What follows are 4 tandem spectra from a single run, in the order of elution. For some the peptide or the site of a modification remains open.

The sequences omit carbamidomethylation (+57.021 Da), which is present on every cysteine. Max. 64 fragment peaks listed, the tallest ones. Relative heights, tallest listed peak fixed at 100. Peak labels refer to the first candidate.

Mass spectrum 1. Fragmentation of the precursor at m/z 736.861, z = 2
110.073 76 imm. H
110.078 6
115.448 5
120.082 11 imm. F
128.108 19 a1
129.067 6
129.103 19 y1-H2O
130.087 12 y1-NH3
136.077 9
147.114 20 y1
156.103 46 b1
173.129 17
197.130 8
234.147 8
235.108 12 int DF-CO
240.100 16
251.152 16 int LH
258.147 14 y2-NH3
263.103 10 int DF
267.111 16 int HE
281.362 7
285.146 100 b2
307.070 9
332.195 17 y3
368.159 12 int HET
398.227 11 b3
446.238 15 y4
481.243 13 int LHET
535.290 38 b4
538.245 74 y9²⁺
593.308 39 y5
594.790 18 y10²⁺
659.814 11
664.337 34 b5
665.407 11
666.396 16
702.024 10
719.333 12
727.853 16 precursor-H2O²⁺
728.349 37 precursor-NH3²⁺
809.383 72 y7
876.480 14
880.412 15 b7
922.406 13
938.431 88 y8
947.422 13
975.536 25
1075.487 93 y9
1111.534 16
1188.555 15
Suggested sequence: [Acetyl]-IELHETDFNGQK
Assignment confidence: 99%
Close rivals: none found
Elemental formula: C64H97N17O23 | Bonds covered: 9 of 11 | Protein: Calcipressin-3 (RCAN3, Q9UKA8) | Order taken from the database: T6-D7, G10-Q11

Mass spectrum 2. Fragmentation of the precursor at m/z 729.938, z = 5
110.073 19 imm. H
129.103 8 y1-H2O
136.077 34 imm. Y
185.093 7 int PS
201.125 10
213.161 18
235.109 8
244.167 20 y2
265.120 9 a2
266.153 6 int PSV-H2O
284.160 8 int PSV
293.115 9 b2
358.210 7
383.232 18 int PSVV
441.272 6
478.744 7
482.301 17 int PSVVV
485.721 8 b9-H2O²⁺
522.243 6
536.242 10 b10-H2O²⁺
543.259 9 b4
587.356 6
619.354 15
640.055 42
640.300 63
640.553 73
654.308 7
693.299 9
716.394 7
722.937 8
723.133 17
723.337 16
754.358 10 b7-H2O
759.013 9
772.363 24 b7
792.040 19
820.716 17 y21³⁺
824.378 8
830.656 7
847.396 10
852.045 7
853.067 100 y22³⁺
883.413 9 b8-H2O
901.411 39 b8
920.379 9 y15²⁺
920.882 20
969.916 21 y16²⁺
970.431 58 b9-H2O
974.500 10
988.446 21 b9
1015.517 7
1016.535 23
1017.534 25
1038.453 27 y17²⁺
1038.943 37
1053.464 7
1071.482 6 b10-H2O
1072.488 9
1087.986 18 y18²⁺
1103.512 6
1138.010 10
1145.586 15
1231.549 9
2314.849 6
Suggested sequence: YELHAGTESTPSVVVHVCESETEEEEETKN[Deamidated]PK
Assignment confidence: 60%
Close rivals: YELHAGTESTPSVVVHVCESETEEEEETKNPK as its M+1 isotope (30%)
Deamidation and a 13C precursor both add about 1 Da.
Protein: Calcipressin-3 (RCAN3, Q9UKA8)

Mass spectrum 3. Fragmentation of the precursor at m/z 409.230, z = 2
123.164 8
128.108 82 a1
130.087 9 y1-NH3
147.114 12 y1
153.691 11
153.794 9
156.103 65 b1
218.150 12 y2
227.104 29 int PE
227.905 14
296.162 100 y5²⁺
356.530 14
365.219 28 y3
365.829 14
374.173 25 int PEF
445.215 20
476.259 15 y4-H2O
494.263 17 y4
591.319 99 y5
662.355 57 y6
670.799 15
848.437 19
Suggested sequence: [Acetyl]-LAPEFAK
Assignment confidence: 99%
Close rivals: none found
Elemental formula: C39H60N8O11 | Bonds covered: 6 of 6 | Protein: Peroxiredoxin-6 (PRDX6, P30041) | Order taken from the database: none

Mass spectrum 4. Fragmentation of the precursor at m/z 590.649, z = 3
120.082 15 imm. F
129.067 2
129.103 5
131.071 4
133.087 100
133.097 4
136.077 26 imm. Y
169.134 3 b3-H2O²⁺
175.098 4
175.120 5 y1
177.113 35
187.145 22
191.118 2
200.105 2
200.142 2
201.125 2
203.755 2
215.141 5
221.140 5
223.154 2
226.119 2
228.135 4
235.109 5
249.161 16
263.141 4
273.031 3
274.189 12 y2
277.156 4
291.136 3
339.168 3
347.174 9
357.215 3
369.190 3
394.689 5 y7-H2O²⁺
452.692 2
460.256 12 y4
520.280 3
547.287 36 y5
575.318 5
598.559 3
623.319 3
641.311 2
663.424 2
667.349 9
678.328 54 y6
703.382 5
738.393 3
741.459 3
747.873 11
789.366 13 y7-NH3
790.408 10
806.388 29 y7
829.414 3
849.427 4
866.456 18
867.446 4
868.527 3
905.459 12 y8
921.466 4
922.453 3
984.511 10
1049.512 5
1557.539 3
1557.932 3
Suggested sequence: LKLYFAQ[Deamidated]VQMSGEVR
Assignment confidence: 85%
Close rivals: LKLYFAQVQMSGEVR as its M+1 isotope (5%)
Deamidation and a 13C precursor both add about 1 Da.
Elemental formula: C80H128N20O23S | Bonds covered: 7 of 14 | Protein: Calcipressin-3 (RCAN3, Q9UKA8) | Order taken from the database: L1-Q7, G12-E13

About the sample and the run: Species sampled: Homo sapiens. Cleaved with trypsin. Acquired with HCD fragmentation.